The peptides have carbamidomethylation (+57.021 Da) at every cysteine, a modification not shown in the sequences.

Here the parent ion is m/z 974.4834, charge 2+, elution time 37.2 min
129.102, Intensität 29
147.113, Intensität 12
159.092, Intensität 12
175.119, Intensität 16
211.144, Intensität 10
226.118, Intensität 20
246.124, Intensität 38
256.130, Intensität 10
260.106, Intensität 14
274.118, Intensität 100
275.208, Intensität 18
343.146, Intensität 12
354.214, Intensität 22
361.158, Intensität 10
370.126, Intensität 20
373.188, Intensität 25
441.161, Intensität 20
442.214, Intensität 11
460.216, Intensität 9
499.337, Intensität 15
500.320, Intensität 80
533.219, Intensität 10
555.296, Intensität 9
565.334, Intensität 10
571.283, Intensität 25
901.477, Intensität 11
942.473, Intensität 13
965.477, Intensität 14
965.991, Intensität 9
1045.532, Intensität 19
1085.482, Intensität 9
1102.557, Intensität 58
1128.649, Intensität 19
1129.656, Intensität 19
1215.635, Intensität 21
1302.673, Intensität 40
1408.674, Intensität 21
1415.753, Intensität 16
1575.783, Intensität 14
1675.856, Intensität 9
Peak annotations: b2 at 274.118, y4 at 500.320, y11 at 1102.557, y13 at 1302.673, a2 at 246.124, y1-H2O at 129.102, b3 at 373.188, PQK internal at 354.214, y12 at 1215.635, PQ internal at 226.118, y10 at 1045.532, y2 at 275.208, y14 at 1415.753, precursor-H2O(2+) at 965.477, y15 at 1575.783, VC internal at 260.106, imm(W) at 159.092, CLS-H2O internal at 343.146, y1 at 147.113, y8 at 901.477, CLS internal at 361.158, b4 at 533.219
Top candidate: SWVCLSLGGSGNTEPQKK
P(correct): 99%
Calculated monoisotopic mass: 1946.9520 Da
Precursor error: +0.1 ppm
Intensity explained: 70%
Cleavages seen: 11 of 17
Precursor neutral mass: 1946.952 Da
Order not shown by the fragments: S1-W2, G9-S10, G11-E14, P15-Q16

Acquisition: Fragmentation type: HCD. Sample: chemically synthesised peptides.